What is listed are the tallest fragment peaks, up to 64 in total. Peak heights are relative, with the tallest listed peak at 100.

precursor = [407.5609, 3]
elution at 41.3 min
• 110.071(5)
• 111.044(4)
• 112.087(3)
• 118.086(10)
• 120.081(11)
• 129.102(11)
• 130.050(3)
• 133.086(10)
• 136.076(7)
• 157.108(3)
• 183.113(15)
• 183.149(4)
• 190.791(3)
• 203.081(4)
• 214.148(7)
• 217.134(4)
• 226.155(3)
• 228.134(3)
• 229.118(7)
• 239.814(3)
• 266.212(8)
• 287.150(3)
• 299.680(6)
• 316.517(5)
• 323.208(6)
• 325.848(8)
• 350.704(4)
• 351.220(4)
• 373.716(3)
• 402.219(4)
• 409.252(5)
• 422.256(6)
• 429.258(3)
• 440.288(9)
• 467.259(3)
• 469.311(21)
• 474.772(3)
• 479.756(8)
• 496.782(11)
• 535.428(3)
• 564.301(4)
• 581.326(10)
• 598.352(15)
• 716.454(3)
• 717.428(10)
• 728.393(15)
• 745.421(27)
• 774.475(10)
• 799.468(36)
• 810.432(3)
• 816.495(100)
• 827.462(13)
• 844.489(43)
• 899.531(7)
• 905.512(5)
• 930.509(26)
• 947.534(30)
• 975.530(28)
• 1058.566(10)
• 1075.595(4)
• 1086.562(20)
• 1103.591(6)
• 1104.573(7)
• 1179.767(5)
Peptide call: RRREFVMQV
P(correct): 99%
Modifications: none; Molecular formula: C52H89N19O13S; Monoisotopic mass: 1219.6608 Da; Precursor error: +0.1 ppm; Backbone bonds with an ion: 7 of 8; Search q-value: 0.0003; Observed mass: 1219.661 Da; Order taken from the database: none
What each peak is:
  112.087 imm. R-NH3
  118.086 y1+
  120.081 imm. F
  157.108 b2++
  226.155 b3-H2O++
  228.134 y2-H2O+
  229.118 y2-NH3+
  299.680 b4++
  469.311 b3+
  479.756 b7-NH3++
  581.326 b4-NH3+
  598.352 b4+
  717.428 a5+
  728.393 b5-NH3+
  745.421 b5+
  816.495 a6+
  827.462 b6-NH3+
  844.489 b6+
  947.534 a7+
  975.530 b7+
  1075.595 a8+
  1086.562 b8-NH3+
  1103.591 b8+

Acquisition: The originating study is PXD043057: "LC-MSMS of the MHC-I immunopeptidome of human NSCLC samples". Species: Homo sapiens. The sample: material: lung tumor tissue; clinical group: non-small cell lung carcinoma; extract: MHC class I immunoprecipitation (W6/32), eluted peptides. Keep in mind that nobody digested this sample with a protease before measuring it. Instrument of acquisition: orbitrap.